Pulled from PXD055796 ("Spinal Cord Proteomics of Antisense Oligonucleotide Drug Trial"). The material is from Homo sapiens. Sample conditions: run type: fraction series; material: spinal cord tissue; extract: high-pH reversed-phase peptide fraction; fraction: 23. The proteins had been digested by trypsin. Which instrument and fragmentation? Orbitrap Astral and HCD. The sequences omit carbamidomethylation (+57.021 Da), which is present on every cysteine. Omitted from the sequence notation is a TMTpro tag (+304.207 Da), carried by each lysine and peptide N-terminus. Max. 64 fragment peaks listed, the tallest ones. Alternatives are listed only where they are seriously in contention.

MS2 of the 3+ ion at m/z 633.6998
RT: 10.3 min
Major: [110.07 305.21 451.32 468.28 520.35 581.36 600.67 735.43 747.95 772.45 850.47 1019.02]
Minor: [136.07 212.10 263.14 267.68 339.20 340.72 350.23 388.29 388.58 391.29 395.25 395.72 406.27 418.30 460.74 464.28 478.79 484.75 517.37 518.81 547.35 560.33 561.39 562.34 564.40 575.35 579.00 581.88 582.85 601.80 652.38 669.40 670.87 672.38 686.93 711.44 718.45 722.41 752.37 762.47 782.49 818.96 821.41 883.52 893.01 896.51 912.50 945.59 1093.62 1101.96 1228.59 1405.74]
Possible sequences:
#1 YLPGPLQDM(ox)LK - 0.99
PTMs: oxidation on M9
Monoisotopic mass: 1898.0833 Da
Mass error: -3.0 ppm
Share of listed intensity explained: 29%
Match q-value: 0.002
Species: Homo sapiens
Order taken from the database: P3-G4, P5-L6, Q7-D8
Ions assigned:
ion	m/z
imm Y	136.07
whole tag	305.21
PLQ internal	339.20
y1	451.32
b1	468.28
y2	564.40
b2	581.36
y7 2+	582.85
y3	711.44
b4	735.43
y4-CH4SO	762.47
b6	945.59